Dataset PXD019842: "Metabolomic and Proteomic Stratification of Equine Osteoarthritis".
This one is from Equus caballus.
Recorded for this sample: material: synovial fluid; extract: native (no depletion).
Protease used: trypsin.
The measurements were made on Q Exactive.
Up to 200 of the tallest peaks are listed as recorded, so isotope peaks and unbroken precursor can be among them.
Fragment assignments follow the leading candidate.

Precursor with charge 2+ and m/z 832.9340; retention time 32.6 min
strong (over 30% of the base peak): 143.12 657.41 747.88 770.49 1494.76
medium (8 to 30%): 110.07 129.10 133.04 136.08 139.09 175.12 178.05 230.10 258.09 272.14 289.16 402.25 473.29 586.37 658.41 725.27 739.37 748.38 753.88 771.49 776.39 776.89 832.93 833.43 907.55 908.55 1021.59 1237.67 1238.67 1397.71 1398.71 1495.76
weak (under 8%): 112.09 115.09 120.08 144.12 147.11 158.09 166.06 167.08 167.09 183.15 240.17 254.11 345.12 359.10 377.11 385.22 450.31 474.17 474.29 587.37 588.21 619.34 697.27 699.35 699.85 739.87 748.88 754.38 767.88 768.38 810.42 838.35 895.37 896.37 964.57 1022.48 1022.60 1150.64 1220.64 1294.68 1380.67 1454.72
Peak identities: none
Assignment: no peptide assigned
Precursor neutral mass: 1663.853 Da